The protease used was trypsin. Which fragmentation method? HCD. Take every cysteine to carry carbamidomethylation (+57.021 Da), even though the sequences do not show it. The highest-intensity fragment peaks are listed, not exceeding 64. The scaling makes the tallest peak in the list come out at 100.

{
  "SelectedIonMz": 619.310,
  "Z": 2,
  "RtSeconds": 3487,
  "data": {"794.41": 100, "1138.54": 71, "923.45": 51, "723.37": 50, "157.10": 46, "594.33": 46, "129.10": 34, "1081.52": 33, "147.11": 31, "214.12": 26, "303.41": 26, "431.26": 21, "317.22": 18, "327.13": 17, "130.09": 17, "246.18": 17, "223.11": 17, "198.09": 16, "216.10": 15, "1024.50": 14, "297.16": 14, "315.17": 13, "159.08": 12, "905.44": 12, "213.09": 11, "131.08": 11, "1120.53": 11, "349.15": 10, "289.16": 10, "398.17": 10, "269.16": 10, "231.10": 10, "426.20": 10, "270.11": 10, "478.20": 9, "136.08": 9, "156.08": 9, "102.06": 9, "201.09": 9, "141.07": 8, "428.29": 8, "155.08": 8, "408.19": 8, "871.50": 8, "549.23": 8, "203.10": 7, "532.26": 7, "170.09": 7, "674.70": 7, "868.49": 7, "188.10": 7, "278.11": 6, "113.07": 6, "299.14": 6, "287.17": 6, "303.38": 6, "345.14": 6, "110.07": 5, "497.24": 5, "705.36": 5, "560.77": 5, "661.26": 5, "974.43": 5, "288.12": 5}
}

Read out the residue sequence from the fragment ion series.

The neutral mass of the precursor (m/z 619.310, 2+) is 1236.605 Da.

Reading from the C-terminal end, the y series starts at water plus a proton (19.018):
y1 147.11: +128.09 = K
y2 246.18: +99.07 = V
y3 317.22: +71.04 = A
y4 431.26: +114.04 = N
y5 594.33: +163.07 = Y
y6 723.37: +129.04 = E
y7 794.41: +71.04 = A
y8 923.45: +129.04 = E
y9 1024.50: +101.05 = T
y10 1081.52: +57.02 = G
y11 1138.54: +57.02 = G
Intact peptide (MH+) less the final y ion: 99.07 = V

The b ladder begins at 1.007 (a proton) and is read from the N-terminus:
b(n) 157.10: +156.09 = a mass that would fit R, or G + V
b(n) 214.12: +57.02 = G
b(n) 315.17: +101.05 = T

With a calculated mass of 1236.599 Da, VGGTEAEYNAVK is the matched peptide.

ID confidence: firm, 99%
Ions assigned: imm E at 102.06; a(2)+ at 129.10; y(1)-NH3+ at 130.09; int GT-CO at 131.08; imm Y at 136.08; int GT-H2O at 141.07; y(1)+ at 147.11; b(2)+ at 157.10; int GT at 159.08; int GGT-H2O at 198.09; int EA at 201.09; int TE-CO at 203.10; int TE-H2O at 213.09; b(3)+ at 214.12; int GGT at 216.10; int TE at 231.10; y(2)+ at 246.18; int GTE-H2O at 270.11; int YN at 278.11; a(4)+ at 287.17; int GTE at 288.12; b(4)-H2O+ at 297.16; b(4)+ at 315.17; y(3)+ at 317.22; int GGTE at 345.14; int YNA at 349.15; b(5)-H2O+ at 426.20; y(4)+ at 431.26; int AEYN at 478.20; b(6)-H2O+ at 497.24; y(10)-H2O++ at 532.26; y(11)-H2O++ at 560.77; y(5)+ at 594.33; y(6)-H2O+ at 705.36; y(6)+ at 723.37; y(7)+ at 794.41; y(8)-H2O+ at 905.44; y(8)+ at 923.45; b(10)-H2O+ at 974.43; y(9)+ at 1024.50; y(10)+ at 1081.52; y(11)-H2O+ at 1120.53; y(11)+ at 1138.54